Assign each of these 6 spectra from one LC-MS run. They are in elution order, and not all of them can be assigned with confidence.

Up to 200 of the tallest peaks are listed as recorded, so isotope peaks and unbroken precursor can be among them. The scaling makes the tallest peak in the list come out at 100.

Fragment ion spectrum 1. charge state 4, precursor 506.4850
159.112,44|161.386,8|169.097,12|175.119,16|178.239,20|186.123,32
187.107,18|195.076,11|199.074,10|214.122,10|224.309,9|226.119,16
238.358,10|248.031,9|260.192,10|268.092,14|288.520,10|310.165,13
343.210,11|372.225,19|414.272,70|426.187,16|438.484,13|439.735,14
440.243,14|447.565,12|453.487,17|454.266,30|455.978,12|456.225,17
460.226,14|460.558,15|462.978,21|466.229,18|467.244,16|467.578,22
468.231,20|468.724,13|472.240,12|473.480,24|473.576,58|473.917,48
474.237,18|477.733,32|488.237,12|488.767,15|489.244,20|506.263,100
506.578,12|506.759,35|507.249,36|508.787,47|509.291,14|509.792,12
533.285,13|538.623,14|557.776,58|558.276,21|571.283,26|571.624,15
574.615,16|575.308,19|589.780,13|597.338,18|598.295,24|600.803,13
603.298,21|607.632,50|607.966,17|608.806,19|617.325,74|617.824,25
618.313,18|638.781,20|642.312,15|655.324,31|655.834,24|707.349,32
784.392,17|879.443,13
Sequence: NVS[+79.9663]ERKDHRPET[+79.9663]PGIK
Chance of being right: 0.90
Assignments:
mz,ion
260.19,y2
159.11,y3++
414.27,y4
489.24,y8++
557.78,y9++
214.12,b2
508.79,y9-H3PO4++
186.12,a2
509.29,y9-H3PO4++ isotope
509.79,y9-H3PO4++ 2nd isotope
558.28,y9++ isotope

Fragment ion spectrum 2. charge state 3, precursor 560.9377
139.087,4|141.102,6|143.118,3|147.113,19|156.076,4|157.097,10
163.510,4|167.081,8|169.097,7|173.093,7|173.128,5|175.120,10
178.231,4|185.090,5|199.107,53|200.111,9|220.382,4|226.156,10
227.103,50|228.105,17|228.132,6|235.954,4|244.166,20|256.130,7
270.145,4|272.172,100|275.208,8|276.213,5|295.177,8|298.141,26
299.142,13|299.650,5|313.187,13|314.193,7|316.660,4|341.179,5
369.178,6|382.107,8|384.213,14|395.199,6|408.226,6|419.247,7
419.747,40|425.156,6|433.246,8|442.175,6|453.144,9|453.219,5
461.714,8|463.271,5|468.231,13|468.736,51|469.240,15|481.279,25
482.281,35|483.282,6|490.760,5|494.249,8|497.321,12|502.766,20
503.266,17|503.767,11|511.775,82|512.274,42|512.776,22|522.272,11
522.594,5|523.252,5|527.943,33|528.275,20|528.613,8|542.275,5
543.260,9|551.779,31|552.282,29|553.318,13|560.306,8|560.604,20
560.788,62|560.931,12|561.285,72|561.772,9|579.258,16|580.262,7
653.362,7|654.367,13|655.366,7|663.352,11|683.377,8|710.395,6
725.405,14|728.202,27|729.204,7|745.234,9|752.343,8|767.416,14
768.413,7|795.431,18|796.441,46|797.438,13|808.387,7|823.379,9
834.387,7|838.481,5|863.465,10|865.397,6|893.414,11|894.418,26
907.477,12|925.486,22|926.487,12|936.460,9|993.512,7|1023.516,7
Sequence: no confident match

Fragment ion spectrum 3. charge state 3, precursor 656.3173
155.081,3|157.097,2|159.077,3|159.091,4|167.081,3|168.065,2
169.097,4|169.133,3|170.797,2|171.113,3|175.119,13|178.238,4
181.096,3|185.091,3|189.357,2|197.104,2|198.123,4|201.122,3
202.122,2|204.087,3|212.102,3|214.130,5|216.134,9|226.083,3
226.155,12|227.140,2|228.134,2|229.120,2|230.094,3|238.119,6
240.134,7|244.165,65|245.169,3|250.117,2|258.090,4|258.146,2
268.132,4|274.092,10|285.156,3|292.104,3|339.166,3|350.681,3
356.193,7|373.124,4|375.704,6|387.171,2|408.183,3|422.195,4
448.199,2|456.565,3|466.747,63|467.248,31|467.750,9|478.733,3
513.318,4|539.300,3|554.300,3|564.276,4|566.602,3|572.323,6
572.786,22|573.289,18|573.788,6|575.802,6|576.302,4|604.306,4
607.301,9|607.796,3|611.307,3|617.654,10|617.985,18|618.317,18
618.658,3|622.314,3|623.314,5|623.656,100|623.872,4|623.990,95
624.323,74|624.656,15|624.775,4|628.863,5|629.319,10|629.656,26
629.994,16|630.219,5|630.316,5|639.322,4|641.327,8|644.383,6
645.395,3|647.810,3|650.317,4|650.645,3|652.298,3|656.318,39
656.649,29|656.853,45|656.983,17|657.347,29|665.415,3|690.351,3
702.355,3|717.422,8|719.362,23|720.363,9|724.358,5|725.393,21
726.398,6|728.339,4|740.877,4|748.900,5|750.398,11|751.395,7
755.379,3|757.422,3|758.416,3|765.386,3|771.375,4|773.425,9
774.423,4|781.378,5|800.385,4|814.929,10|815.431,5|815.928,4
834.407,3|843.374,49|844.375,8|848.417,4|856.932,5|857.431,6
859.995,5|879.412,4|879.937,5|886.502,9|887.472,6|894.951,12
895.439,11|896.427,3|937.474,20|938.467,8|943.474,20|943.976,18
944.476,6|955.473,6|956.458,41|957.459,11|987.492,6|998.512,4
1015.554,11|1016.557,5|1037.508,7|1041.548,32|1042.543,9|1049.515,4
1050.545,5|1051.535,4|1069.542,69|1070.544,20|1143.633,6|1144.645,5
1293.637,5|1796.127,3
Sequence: unknown

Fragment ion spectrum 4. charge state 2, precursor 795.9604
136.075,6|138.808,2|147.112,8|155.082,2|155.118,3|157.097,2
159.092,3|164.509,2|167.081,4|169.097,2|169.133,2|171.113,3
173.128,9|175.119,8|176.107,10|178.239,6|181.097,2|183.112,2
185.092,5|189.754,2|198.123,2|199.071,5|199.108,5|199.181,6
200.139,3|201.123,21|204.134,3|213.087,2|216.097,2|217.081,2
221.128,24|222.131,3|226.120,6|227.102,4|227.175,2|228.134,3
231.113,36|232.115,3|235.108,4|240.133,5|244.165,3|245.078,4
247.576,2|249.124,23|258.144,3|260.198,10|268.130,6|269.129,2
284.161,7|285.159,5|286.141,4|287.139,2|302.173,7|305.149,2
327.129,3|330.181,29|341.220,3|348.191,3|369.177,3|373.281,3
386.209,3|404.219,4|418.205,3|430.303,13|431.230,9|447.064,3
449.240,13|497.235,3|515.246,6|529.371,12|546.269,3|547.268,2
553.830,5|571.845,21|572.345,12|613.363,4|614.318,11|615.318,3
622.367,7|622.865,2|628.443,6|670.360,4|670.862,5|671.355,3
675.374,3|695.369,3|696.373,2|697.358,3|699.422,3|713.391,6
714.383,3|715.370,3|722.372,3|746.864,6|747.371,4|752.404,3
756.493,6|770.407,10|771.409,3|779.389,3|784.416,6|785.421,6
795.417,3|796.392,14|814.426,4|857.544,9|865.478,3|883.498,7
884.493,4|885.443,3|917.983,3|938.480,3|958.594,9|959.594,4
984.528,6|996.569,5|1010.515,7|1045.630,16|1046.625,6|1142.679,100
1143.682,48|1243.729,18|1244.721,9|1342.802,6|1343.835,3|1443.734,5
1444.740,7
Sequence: FTVTPSTTQVVGILK
Chance of being right: 0.99
Assignments:
mz,ion
147.11,y1
260.20,y2
373.28,y3
430.30,y4
529.37,y5
628.44,y6
756.49,y7
857.54,y8
958.59,y9
1045.63,y10
1142.68,y11
571.85,y11++
1243.73,y12
622.37,y12++
1342.80,y13
249.12,b2
348.19,b3
449.24,b4
613.36,y12-H2O++
231.11,b2-H2O
330.18,b3-H2O
431.23,b4-H2O
221.13,a2
157.10,internal VG
167.08,internal PS-H2O
171.11,internal GI
173.13,internal TV-CO
181.10,internal TP-H2O
183.11,internal TV-H2O
185.09,internal PS
199.11,internal TP
199.18,internal IL-CO
200.14,internal QV-CO
201.12,internal TV
227.18,internal IL
228.13,internal QV
268.13,internal TPS-H2O
284.16,internal TVT-H2O
286.14,internal TPS
302.17,internal TVT
515.25,internal PSTTQ
614.32,internal PSTTQV
222.13,a2 isotope
232.12,b2-H2O isotope
572.35,y11++ isotope
615.32,internal PSTTQV isotope
622.87,y12++ isotope
959.59,y9 isotope
1046.63,y10 isotope
1143.68,y11 isotope

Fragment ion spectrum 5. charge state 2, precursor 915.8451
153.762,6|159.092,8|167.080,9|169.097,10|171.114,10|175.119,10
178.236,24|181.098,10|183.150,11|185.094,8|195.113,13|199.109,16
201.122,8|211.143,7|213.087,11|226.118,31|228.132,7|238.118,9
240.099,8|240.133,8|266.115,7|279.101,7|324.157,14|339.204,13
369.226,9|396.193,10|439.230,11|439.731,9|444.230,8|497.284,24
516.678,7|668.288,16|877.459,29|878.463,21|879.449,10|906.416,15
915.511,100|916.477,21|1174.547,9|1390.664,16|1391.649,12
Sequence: unidentified

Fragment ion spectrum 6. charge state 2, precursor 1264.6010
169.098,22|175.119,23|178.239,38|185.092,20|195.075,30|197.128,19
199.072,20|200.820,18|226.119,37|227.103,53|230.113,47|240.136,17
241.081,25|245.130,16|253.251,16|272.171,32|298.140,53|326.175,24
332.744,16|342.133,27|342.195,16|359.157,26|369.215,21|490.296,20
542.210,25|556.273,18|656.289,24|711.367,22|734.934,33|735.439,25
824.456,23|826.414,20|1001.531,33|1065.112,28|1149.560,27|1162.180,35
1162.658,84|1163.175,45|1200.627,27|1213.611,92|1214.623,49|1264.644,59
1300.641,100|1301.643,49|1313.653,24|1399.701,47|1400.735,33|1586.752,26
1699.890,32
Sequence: no reliable match

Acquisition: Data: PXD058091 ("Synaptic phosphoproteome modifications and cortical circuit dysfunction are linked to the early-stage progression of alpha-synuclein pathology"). The specimen is from Mus musculus. Recorded for this sample: strain: C57; material: sensorimotor cortex homogenate; treatment: monomeric alpha-synuclein (control); time: 3 months post-injection; extract: phosphopeptide enrichment (PolyMAC). Digestion of the proteins employed trypsin. Fragmentation: HCD; instrument: Orbitrap Fusion Lumos.